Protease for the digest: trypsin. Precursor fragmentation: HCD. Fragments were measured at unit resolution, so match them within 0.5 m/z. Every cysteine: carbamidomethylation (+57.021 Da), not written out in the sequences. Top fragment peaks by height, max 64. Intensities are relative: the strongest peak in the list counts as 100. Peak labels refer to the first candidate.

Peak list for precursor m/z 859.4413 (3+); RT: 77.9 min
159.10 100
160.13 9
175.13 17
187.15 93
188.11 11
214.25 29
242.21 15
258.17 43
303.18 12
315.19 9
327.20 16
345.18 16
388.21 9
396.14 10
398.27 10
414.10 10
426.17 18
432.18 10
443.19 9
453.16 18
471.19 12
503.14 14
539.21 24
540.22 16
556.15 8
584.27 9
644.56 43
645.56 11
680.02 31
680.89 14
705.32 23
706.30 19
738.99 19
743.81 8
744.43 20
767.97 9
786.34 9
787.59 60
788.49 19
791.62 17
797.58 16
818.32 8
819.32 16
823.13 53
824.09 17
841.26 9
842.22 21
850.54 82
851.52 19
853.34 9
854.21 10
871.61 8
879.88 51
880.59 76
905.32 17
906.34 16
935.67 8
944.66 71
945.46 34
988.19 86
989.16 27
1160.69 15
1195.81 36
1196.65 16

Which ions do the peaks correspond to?
y1	175.13
y11++	644.56
y12++	680.02
y13++	743.81
y14++	787.59
y15++	823.13
y16++	879.88
y17++	944.66
y18++	988.19
y23++	1195.81
y23+++	797.58
b2	187.15
b3	258.17
b4	345.18
b5	432.18
b9	818.32
y17-H2O++	935.67
b4-H2O	327.20
b5-H2O	414.10
b6-H2O	471.19
b7-H2O	584.27
a2	159.10

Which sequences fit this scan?
SVASSGLSENASQAPARPLSTNLYR - near certain, 98%

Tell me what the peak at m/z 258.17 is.
m/z 258.17 is identified as b3, representing the first 3 residues (SVA), charge 1+.

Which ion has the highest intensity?
The identity of the m/z 159.10 peak is a2: the first 2 residues (SV), charge 1+, minus CO.